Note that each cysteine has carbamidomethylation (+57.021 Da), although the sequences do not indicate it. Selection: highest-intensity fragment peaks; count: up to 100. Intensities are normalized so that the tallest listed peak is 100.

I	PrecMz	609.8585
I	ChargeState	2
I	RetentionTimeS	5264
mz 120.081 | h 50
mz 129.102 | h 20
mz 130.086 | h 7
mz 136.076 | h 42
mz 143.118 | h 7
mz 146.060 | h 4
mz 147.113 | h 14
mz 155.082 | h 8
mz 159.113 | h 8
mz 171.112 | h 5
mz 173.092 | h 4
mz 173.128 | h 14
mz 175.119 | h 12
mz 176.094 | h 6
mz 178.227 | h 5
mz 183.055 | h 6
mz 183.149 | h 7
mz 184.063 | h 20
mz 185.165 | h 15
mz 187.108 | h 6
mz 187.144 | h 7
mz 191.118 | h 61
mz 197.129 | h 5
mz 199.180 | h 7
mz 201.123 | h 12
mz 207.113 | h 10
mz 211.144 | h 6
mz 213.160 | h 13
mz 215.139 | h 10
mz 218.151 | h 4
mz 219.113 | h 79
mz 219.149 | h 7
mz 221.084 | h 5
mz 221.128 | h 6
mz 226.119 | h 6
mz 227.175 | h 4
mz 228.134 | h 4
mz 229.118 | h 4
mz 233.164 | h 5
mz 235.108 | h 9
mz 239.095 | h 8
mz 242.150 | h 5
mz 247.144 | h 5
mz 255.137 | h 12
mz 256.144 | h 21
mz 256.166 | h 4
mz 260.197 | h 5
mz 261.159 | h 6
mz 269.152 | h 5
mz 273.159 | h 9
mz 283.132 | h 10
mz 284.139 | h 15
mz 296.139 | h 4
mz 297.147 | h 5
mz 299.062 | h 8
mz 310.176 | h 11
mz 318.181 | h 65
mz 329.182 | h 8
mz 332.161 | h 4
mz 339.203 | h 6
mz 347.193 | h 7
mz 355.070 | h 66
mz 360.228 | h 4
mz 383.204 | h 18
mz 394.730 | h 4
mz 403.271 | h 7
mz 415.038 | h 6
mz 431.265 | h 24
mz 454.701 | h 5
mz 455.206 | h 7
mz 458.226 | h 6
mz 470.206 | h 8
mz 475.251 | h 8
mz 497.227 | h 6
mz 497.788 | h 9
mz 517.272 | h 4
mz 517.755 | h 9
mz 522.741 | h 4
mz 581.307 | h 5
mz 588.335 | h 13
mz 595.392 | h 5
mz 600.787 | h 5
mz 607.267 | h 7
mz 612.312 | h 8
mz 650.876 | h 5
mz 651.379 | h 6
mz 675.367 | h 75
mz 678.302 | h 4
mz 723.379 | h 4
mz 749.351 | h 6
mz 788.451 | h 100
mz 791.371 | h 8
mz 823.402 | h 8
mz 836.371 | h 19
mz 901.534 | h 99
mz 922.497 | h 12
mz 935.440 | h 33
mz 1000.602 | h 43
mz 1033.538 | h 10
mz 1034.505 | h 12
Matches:
1) AFVLISLQEAK - high
Modified residues: none | Monoisotopic mass: 1217.7020 Da | Error: +0.4 ppm | Matched intensity: 54% | Backbone bonds with an ion: 9 of 10 | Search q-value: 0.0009 | Protein match: Complement C3 (C3, P01024) | Neutral mass: 1217.702 Da
Fragment annotation: imm F at 120.081 | y1-H2O+ at 129.102 | y1-NH3+ at 130.086 | y1+ at 147.113 | VL-CO internal at 185.165 | a2+ at 191.118 | LI-CO internal at 199.180 | y2-NH3+ at 201.123 | VL internal at 213.160 | y2+ at 218.151 | b2+ at 219.113 | FV-CO internal at 219.149 | LI internal at 227.175 | LQ internal at 242.150 | FV internal at 247.144 | b3+ at 318.181 | y3-H2O+ at 329.182 | y3+ at 347.193 | FVL internal at 360.228 | y7++ at 394.730 | a4+ at 403.271 | b4+ at 431.265 | y4-NH3+ at 458.226 | y4+ at 475.251 | y5+ at 588.335 | y6+ at 675.367 | y7+ at 788.451 | y8+ at 901.534 | y9+ at 1000.602

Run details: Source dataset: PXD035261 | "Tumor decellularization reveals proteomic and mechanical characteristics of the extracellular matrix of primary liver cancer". Sample organism: Homo sapiens. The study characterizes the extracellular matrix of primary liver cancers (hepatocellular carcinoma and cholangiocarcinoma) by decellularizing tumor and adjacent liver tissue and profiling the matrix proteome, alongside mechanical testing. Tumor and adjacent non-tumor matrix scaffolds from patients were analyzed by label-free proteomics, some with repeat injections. Protease for the digest: trypsin. Fragmentation by HCD; spectra measured on Orbitrap Fusion Lumos.